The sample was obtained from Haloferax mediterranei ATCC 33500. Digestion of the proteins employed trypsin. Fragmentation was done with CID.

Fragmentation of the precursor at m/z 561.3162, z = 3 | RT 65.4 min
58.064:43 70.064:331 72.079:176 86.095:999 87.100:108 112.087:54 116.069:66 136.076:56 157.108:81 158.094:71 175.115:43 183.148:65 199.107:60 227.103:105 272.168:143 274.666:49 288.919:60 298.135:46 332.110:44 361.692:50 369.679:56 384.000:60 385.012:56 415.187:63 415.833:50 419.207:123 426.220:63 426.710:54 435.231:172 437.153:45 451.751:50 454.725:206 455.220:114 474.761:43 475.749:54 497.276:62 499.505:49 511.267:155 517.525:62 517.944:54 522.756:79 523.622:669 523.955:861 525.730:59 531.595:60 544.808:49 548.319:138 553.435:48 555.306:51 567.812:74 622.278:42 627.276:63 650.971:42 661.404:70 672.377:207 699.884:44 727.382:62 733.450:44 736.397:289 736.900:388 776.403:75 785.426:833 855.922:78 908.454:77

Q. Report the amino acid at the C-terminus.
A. R = arginine.

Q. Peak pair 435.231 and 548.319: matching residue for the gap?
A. Subtraction gives 113.088, which matches the residue mass of leucine or isoleucine (L/I) (113.084).

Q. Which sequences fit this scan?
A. LPEERPEVAILYPR [confident]

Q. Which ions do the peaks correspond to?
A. {"P immonium": 70.064, "V immonium": 72.079, "L/I immonium": 86.095, "L/I immonium isotope": 87.100, "R-NH3 immonium": 112.087, "Y immonium": 136.076, "y1-H2O": 157.108, "y1-NH3": 158.094, "a2": 183.148, "y2": 272.168, "y4^2+": 274.666, "b6^2+": 361.692, "b7^2+": 426.220, "y3": 435.231, "b8^2+": 475.749, "b9^2+": 511.267, "y4": 548.319, "p-H2O^3+": 555.306, "b10^2+": 567.812, "y5": 661.404, "y12-H2O^2+": 727.382, "y12^2+": 736.397, "y12^2+ isotope": 736.900, "y13-NH3^2+": 776.403}